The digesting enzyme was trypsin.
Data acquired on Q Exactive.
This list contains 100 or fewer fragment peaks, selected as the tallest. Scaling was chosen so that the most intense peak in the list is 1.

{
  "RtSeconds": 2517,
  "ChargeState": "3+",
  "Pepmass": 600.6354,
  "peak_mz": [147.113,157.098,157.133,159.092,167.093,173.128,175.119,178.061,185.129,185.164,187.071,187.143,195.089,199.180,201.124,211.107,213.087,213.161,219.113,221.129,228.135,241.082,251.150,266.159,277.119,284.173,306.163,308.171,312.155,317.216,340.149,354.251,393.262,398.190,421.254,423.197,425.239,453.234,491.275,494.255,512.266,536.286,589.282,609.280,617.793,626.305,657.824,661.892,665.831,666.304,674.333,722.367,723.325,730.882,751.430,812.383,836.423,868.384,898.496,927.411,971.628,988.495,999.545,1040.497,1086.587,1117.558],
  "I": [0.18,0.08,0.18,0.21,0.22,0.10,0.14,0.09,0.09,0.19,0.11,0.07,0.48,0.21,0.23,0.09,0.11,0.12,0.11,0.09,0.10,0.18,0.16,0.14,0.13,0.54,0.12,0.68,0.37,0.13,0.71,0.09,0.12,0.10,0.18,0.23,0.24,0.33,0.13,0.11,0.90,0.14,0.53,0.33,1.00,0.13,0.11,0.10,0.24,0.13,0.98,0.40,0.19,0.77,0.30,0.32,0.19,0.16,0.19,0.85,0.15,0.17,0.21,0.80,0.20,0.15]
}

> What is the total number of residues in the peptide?
15 residues in total.

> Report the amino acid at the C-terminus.
Lysine (K).

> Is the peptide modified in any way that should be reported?
Yes. The peptide carries the following: cyclisation to pyroglutamate on the N-terminus.

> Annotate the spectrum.
147.113 y1
284.173 y2
512.266 y4
626.305 y5
812.383 y6
927.411 y7
1040.497 y8
589.282 y9^2+
617.793 y10^2+
674.333 y11^2+
730.882 y12^2+
241.082 b2
340.149 b3
453.234 b4
266.159 y2-H2O
398.190 y3-NH3
494.255 y4-H2O
609.280 y5-NH3
722.367 y12-NH3^2+
836.423 y14-NH3^2+
213.087 a2
312.155 a3
425.239 a4
167.093 int GH-CO
185.164 int VL-CO
195.089 int GH
213.161 int VL
251.150 int HL
308.171 int LGH
421.254 int LLGH
423.197 int GHLD
159.092 imm W

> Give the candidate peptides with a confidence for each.
- [Gln->pyro-Glu]-QEVLLGHLDWNPMHK: confident, 99%

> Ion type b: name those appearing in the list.
b2, b3 and b4.

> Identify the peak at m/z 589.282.
The ion observed at m/z 589.282 is y9^2+. It represents the last 9 residues (HLDWNPMHK), charge 2+.